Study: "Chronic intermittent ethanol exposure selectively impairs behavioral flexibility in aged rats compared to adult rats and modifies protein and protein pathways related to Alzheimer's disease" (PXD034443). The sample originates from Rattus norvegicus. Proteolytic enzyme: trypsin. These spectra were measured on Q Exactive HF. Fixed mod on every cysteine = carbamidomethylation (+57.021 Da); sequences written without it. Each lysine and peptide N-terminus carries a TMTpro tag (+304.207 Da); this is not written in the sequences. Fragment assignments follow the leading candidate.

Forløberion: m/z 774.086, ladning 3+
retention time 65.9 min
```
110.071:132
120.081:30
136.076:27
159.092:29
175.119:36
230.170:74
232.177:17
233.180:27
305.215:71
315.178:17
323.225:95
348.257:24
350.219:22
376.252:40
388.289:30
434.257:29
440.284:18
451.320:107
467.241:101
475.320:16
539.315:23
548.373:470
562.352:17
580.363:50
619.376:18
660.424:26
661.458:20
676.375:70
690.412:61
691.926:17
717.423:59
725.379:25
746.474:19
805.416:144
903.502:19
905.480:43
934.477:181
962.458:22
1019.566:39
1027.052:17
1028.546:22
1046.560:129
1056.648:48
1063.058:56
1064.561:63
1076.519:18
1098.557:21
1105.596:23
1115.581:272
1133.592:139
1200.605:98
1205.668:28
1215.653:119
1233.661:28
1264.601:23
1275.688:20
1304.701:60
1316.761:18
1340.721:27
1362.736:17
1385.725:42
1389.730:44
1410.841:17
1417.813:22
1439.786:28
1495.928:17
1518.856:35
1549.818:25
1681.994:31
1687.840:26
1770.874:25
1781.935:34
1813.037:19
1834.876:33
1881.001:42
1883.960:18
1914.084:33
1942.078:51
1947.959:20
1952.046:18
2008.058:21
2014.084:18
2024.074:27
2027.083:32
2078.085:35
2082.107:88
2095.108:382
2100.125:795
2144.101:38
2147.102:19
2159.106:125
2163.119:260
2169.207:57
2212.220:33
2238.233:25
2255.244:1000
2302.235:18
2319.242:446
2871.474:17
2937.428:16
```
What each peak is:
175.119  y(1)+
305.215  cleaved tag
315.178  y(3)-CH4SO+
348.257  a(1)+
376.252  b(1)+
475.320  b(2)+
562.352  b(3)+
619.376  b(4)+
690.412  b(5)+
1056.648  b(8)+
1064.561  b(19)-H2O++
1200.605  y(12)-CH4SO+
1264.601  y(12)+
1410.841  b(12)+
1681.994  b(15)+
1781.935  y(18)-CH4SO+
1813.037  b(16)+
1881.001  y(19)-CH4SO+
1914.084  a(17)+
1942.078  b(17)+
ID: AVSGAPLRPGTVLGTMEM(+15.99)GR [fair]; AVSGAPLRPGTVLGTM(+15.99)EMGR [speculative]
Too few site-determining ions to place the modification firmly.
Taxon: Rattus norvegicus
Measured neutral mass: 2319.236 Da